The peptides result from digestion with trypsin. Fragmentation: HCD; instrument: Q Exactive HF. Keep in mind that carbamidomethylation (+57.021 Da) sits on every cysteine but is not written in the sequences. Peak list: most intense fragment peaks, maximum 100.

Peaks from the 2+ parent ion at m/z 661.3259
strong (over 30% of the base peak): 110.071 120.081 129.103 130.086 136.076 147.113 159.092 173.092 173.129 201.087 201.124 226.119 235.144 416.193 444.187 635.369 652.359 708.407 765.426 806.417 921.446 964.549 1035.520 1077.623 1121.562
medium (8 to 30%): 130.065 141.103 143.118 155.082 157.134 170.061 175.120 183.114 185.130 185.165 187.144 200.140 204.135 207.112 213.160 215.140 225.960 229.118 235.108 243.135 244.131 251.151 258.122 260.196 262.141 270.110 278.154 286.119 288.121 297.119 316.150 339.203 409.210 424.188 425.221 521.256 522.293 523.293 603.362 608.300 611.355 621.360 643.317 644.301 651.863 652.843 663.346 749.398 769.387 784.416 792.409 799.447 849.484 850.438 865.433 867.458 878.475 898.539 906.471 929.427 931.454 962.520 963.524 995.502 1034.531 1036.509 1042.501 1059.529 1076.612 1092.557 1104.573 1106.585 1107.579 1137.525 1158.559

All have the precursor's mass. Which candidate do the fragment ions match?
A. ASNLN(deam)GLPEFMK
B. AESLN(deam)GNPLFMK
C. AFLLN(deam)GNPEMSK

Answer B: AESLN(deam)GNPLFMK. Matched b and y ions stand at 3 for A, 10 for B and 1 for C.

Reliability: firm
Ion assignments: imm. F (120.081); y1-18 (129.103); y1-17 (130.086); y1 (147.113); a2 (173.092); b2 (201.087); b3-18 (270.110); y2 (278.154); b3 (288.121); internal SLN(deam) (316.150); y3 (425.221); y6 (749.398); y7 (806.417); y8 (921.446); y9 (1034.531); y10 (1121.562)